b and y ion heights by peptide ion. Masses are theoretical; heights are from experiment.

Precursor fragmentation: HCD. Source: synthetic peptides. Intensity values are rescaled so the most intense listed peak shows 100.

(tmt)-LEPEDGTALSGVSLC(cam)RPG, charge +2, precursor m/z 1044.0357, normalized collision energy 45
343.254  100 = b_1
472.297  95 = b_2
1274.652  49 = y_13
173.092  35 = y_2
813.419  35 = b_5
1042.525  19 = b_8
698.392  15 = b_4
971.488  15 = b_7
845.430  12 = y_8
870.441  12 = b_6
932.462  10 = y_9
1116.583  9 = y_11
489.224  8 = y_4
602.308  8 = y_5
689.340  8 = y_6
1045.546  8 = y_10
1615.774  8 = y_16
788.408  5 = y_7
1155.609  5 = b_9
1217.631  5 = y_12
1389.679  5 = y_14
569.350  4 = b_3
1299.663  4 = b_11
1242.641  2 = b_10
1518.722  2 = y_15
1398.731  1 = b_12

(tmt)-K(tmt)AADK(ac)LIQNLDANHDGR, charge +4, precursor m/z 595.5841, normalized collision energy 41
507.821  100 = b_5^2+
564.363  69 = b_6^2+
422.768  52 = b_4^2+
232.140  29 = y_2
669.306  16 = y_6
620.905  15 = b_7^2+
784.333  14 = y_7
347.167  8 = y_3
484.226  7 = y_4
598.269  7 = y_5
684.934  7 = b_8^2+
1011.460  5 = y_9
175.119  4 = y_1
242.617  4 = y_4^2+
844.529  4 = b_4
897.417  4 = y_8
741.956  3 = b_9^2+
1014.635  3 = b_5
335.157  2 = y_6^2+
338.883  2 = b_5^3+
365.255  2 = b_3^2+
587.428  2 = b_1
1127.719  2 = b_6
1139.519  2 = y_10
294.218  1 = b_1^2+
299.638  1 = y_5^2+
329.736  1 = b_2^2+
392.670  1 = y_7^2+

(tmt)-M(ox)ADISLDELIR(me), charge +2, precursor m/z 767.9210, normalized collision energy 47
189.135  100 = y_1
544.345  40 = y_4
415.303  15 = y_3
972.572  10 = y_8
563.270  7 = b_3
302.219  6 = y_2
377.206  4 = b_1
659.372  4 = y_5
1158.636  4 = y_10
772.456  3 = y_6
859.488  3 = y_7
676.354  2 = b_4
763.386  2 = b_5
1087.599  2 = y_9
430.248  1 = y_7^2+
991.497  1 = b_7

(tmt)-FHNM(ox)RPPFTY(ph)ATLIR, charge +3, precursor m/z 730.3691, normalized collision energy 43
175.119  100 = y_1
377.239  43 = b_1
514.298  34 = b_2
314.674  23 = b_3^2+
288.203  19 = y_2
628.340  19 = b_3
1258.623  13 = y_10
401.287  12 = y_3
629.815  12 = y_10^2+
917.449  11 = y_7
1161.570  11 = y_9
502.335  8 = y_4
816.402  8 = y_6
257.652  7 = b_2^2+
573.372  7 = y_5
581.289  7 = y_9^2+
1064.518  7 = y_8
287.190  5 = y_5^2+
466.242  3 = b_5^2+
707.866  3 = y_11^2+

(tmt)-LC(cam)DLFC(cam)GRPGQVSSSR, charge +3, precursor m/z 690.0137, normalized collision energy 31
725.865  100 = y_13^2+
618.312  75 = b_3
817.416  75 = y_8
626.312  50 = b_8^2+
175.119  25 = y_1
731.396  25 = b_4
878.464  25 = b_5

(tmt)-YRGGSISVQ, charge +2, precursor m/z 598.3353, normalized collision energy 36
475.766  100 = b_7^2+
950.526  62 = b_7
147.076  41 = y_1
525.301  36 = b_8^2+
1049.594  17 = b_8
863.494  15 = b_6
375.708  13 = b_5^2+
750.410  10 = b_5
432.250  9 = b_6^2+
246.145  8 = y_2
549.335  4 = b_2
393.234  2 = b_1
533.293  2 = y_5
803.437  2 = y_8

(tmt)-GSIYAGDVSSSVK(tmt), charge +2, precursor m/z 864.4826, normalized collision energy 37
893.457  100 = b_7
376.276  77 = y_1
487.308  66 = b_3
374.224  65 = b_2
650.371  63 = b_4
835.509  48 = y_6
736.440  35 = y_5
721.408  32 = b_5
1007.557  32 = y_8
1078.594  31 = y_9
1241.657  30 = y_10
649.408  27 = y_4
992.525  22 = b_8
1079.557  22 = b_9
475.344  21 = y_2
562.376  21 = y_3
287.192  17 = b_1
778.430  15 = b_6
1253.621  14 = b_11
1166.589  11 = b_10
950.536  10 = y_7
1441.774  7 = y_12
1352.690  6 = b_12
1354.742  6 = y_11

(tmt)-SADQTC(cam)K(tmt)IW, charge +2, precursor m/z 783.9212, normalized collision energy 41
503.266  100 = b_3
631.325  28 = b_4
317.202  25 = b_1
1064.576  20 = y_6
625.334  19 = b_7^2+
732.373  18 = b_5
892.403  18 = b_6
388.239  13 = b_2
835.470  13 = y_4
675.439  12 = y_3
936.517  8 = y_5
1179.603  7 = y_7
681.876  4 = b_8^2+

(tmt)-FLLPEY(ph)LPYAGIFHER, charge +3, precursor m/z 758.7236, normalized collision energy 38
603.407  100 = b_3
1089.548  43 = y_9
490.323  38 = b_2
758.394  23 = y_6
1072.532  21 = b_6
992.495  17 = y_8
377.239  13 = b_1
588.289  13 = y_4
175.119  10 = y_1
1185.616  9 = b_7
545.277  8 = y_9^2+
441.220  7 = y_3
304.162  4 = y_2
701.373  4 = y_5
294.648  2 = y_4^2+
379.701  2 = y_6^2+
415.219  2 = y_7^2+
496.751  2 = y_8^2+
1202.632  2 = y_10
700.460  1 = b_4

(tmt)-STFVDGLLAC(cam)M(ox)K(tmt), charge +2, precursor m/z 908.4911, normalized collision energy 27
779.414  100 = b_5
1037.568  38 = y_7
867.463  26 = y_5
664.387  24 = b_4
565.318  22 = b_3
317.202  18 = b_1
949.519  18 = b_7
418.250  17 = b_2
754.379  17 = y_4
376.276  15 = y_1
683.342  14 = y_3
1062.603  14 = b_8
1133.640  9 = b_9
836.435  8 = b_6
1152.595  7 = y_8
523.311  6 = y_2
1251.664  4 = y_9
980.547  2 = y_6
1293.671  2 = b_10
1499.780  1 = y_11

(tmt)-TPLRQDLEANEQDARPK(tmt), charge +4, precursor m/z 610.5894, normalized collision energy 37
350.737  100 = y_4^2+
870.442  32 = b_13^2+
470.774  26 = b_6^2+
473.328  25 = y_2
750.404  16 = y_11^2+
629.341  12 = y_9^2+
331.218  10 = b_1
591.838  9 = b_8^2+
693.862  9 = y_10^2+
472.280  7 = y_6^2+
684.378  7 = b_10^2+
703.713  7 = y_16^3+
748.899  7 = b_11^2+
349.232  6 = b_4^2+
871.947  6 = y_13^2+
237.168  4 = y_2^2+
541.355  4 = b_3
593.823  4 = y_8^2+
627.356  4 = b_9^2+
376.276  3 = y_1
527.316  3 = b_7^2+
656.343  3 = b_15^3+
807.918  3 = y_12^2+
812.928  3 = b_12^2+
536.801  1 = y_7^2+

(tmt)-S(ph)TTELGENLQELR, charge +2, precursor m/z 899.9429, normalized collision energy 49
175.119  100 = y_1
288.203  64 = y_2
397.169  13 = b_1
417.246  9 = y_3
658.388  7 = y_5
772.431  7 = y_6
545.304  6 = y_4
728.307  6 = b_4
958.495  3 = y_8
901.474  2 = y_7
1071.579  2 = y_9